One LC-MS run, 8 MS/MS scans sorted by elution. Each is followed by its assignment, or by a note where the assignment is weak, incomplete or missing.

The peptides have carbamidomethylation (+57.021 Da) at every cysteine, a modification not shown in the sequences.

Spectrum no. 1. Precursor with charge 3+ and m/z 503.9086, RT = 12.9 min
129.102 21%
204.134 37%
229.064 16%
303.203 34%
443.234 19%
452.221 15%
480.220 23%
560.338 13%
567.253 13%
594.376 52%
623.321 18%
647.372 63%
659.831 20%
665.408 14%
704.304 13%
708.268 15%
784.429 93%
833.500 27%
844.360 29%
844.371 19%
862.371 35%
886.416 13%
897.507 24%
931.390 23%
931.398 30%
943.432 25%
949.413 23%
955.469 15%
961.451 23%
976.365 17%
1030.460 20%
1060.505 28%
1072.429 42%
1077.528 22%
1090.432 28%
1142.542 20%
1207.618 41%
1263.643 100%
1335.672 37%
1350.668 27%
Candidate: (fo)-MSGGDHLHSGTVVGK
Reliability: 0.85
Chemical formula: C62H100N20O22S | Calculated mass: 1508.7042 Da | Species: Chlamydomonas reinhardtii | Measured neutral mass: 1508.704 Da | Stretches of unproven order: G3-H6, G10-V12, G14-K15
Marked peaks: 204.13 (y2) | 303.20 (y3) | 560.34 (y6) | 647.37 (y7) | 784.43 (y8) | 897.51 (y9) | 1263.64 (y13) | 1350.67 (y14) | 129.10 (y1-H2O) | 623.32 (y13-H2O++) | 229.06 (b2-H2O) | 708.27 (b7-H2O) | 1090.43 (b11-H2O)

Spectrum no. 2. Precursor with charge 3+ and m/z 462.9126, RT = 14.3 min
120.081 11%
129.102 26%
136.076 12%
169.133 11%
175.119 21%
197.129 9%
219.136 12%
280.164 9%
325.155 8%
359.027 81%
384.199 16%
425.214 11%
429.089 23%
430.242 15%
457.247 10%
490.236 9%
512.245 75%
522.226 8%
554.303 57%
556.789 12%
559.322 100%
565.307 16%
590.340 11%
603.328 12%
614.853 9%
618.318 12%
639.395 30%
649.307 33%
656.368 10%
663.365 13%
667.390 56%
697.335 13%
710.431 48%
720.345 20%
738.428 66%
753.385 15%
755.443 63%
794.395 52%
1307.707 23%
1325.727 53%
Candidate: (fo)-RAQLGLAHSYSR
Reliability: 0.70
Measured neutral mass: 1385.716 Da
Marked peaks: 175.12 (y1) | 425.21 (y3) | 512.25 (y4) | 649.31 (y5) | 325.16 (y5++) | 720.35 (y6) | 384.20 (b3) | 554.30 (b5) | 667.39 (b6) | 738.43 (b7) | 639.40 (a6) | 710.43 (a7) | 136.08 (immonium Y)

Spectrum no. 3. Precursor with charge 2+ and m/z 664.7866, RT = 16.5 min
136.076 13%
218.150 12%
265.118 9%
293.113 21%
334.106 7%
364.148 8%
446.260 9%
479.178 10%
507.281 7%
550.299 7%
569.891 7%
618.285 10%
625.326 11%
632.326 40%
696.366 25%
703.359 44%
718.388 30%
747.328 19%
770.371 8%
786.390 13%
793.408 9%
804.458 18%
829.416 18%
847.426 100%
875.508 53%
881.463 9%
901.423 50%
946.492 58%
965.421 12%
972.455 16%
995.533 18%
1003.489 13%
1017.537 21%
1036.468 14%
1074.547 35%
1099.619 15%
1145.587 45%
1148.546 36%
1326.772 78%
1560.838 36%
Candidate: (fo)-TYADM(ox)AGEEVAK
Reliability: 0.85
Chemical formula: C55H85N13O23S | Calculated mass: 1327.5602 Da | Species: Chlamydomonas reinhardtii | Measured neutral mass: 1327.559 Da | Stretches of unproven order: T1-Y2, G7-E8, E9-V10, A11-K12
Marked peaks: 218.15 (y2) | 446.26 (y4) | 632.33 (y6) | 703.36 (y7) | 965.42 (y9) | 1036.47 (y10) | 293.11 (b2) | 364.15 (b3) | 479.18 (b4) | 901.42 (y9-CH4SO) | 972.46 (y10-CH4SO) | 265.12 (a2) | 136.08 (immonium Y)

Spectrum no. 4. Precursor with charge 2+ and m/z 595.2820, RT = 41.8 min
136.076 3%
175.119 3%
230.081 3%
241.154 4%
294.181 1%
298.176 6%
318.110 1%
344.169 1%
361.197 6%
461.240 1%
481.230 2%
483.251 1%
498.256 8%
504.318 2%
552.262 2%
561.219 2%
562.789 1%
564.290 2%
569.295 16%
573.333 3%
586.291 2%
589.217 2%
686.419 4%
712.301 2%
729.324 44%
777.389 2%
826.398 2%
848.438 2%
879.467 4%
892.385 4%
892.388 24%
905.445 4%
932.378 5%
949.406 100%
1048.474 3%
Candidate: (fo)-IVGYCAHWR
Reliability: 0.90
Chemical formula: C54H76N16O13S | Calculated mass: 1188.5498 Da | Species: Chlamydomonas reinhardtii | Measured neutral mass: 1188.549 Da | Stretches of unproven order: none
Marked peaks: 175.12 (y1) | 361.20 (y2) | 498.26 (y3) | 569.30 (y4) | 729.32 (y5) | 892.39 (y6) | 949.41 (y7) | 1048.47 (y8) | 241.15 (b2) | 298.18 (b3) | 461.24 (b4) | 344.17 (y2-NH3) | 481.23 (y3-NH3) | 552.26 (y4-NH3) | 712.30 (y5-NH3) | 932.38 (y7-NH3) | 136.08 (immonium Y)

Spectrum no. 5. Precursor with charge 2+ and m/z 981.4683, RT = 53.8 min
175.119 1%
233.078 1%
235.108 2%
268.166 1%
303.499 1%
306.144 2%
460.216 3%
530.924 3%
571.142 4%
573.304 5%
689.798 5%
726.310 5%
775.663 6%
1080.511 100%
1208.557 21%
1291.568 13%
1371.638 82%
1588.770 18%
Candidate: YAAATLYQPGVTYSD(-h2o)GFR
Reliability: 0.30
Competing matches: YAAATLYQPGVTYS(-h2o)DGFR (prob. 0.10)
Localization is not certain.
Measured neutral mass: 1960.922 Da
Marked peaks, assuming the first: 175.12 (y1) | 1080.51 (y10) | 1208.56 (y11) | 1371.64 (y12) | 235.11 (b2) | 306.14 (b3) | 460.22 (b5-H2O) | 573.30 (b6-H2O)

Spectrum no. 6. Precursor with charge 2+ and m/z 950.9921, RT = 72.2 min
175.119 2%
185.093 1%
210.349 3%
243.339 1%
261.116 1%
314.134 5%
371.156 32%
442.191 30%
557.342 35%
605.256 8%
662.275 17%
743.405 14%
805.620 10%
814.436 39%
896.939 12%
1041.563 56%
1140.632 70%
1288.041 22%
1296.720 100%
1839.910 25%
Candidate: (fo)-GVEGAYGVVNLAGEPIATR
Reliability: 0.90
Chemical formula: C83H133N23O28 | Calculated mass: 1899.9690 Da | Species: Chlamydomonas reinhardtii | Measured neutral mass: 1899.970 Da | Stretches of unproven order: G1-V2, N10-L11, G13-E14, P15-T18
Marked peaks: 175.12 (y1) | 557.34 (y5) | 743.41 (y7) | 814.44 (y8) | 1041.56 (y10) | 1140.63 (y11) | 1296.72 (y13) | 185.09 (b2) | 314.13 (b3) | 371.16 (b4) | 442.19 (b5) | 605.26 (b6) | 662.28 (b7)

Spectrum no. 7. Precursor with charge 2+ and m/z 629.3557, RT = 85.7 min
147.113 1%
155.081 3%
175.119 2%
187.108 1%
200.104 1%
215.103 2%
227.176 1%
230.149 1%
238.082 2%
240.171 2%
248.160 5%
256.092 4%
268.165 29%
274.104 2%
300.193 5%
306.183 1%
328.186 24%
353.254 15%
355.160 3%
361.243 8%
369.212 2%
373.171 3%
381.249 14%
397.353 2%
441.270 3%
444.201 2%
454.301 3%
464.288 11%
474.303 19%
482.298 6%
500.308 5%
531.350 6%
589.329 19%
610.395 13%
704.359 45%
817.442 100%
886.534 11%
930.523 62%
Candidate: (fo)-SVLLIDDSIVR
Reliability: 0.90
Chemical formula: C55H96N14O19 | Calculated mass: 1256.6976 Da | Species: Chlamydomonas reinhardtii | Measured neutral mass: 1256.697 Da | Stretches of unproven order: S1-V2, S8-V10
Marked peaks: 175.12 (y1) | 474.30 (y4) | 589.33 (y5) | 704.36 (y6) | 817.44 (y7) | 930.52 (y8) | 215.10 (b2) | 328.19 (b3) | 441.27 (b4) | 187.11 (a2) | 300.19 (a3) | 227.18 (internal LL)

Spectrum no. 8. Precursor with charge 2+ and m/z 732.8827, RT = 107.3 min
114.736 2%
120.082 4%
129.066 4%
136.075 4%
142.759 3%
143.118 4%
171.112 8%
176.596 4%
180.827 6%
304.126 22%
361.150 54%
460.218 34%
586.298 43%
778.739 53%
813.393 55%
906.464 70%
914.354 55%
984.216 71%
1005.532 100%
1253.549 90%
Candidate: (fo)-FQGVVSQLFQQR
Reliability: 0.40
Measured neutral mass: 1463.751 Da
Marked peaks: 906.46 (y7) | 1005.53 (y8) | 304.13 (b2) | 361.15 (b3) | 460.22 (b4) | 120.08 (immonium F)

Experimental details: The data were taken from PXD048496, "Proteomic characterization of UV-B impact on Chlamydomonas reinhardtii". This one is from Chlamydomonas reinhardtii. Recorded for this sample: material: cells, membrane-enriched pellet; treatment: UV-B; time: 16 h; medium: High Salt Medium. The peptides come from proteins digested with trypsin. Note that the instrument was Q Exactive HF.